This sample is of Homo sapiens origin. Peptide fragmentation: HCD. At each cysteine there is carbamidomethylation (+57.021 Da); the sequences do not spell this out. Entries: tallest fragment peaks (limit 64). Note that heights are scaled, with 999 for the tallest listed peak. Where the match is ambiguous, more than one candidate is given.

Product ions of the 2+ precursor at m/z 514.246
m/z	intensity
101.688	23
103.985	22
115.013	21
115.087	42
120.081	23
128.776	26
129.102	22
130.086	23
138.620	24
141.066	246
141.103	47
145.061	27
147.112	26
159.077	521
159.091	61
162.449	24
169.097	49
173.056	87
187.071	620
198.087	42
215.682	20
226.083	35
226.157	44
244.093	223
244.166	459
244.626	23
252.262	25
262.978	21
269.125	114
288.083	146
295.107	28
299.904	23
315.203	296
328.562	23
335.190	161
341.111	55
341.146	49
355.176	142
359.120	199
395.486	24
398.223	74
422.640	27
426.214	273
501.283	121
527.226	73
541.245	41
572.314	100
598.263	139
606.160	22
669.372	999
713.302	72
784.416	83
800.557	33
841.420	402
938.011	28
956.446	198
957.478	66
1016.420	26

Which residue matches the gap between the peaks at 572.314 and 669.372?
A gap of 97.058 fits proline (P), residue mass 97.053.

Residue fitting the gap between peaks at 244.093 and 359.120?
It works out to 115.027, which fits aspartate (D) (residue mass 115.027).

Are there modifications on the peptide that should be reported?
No, none to report.

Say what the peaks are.
129.102 y_1-H2O
130.086 y_1-NH3
141.103 internal PA-CO
145.061 internal DG-CO
147.112 y_1
159.077 a_2
159.091 imm W
169.097 internal PA
173.056 internal DG
187.071 b_2
226.083 b_3-H2O
226.157 y_2-H2O
244.093 b_3
244.166 y_2
288.083 internal DGD
315.203 y_3
335.190 y_6++
341.111 b_4-H2O
341.146 internal GDPA
355.176 internal PAW
359.120 b_4
426.214 internal PAWA
501.283 y_4
572.314 y_5
669.372 y_6
841.420 y_8
956.446 y_9

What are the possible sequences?
ADGDPAWAPK - almost certain

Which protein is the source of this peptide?
Abl interactor 1 (ABI1, Q8IZP0), residues 436 to 445.

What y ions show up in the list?
y1, y2, y3, y4, y5, y6, y8 and y9.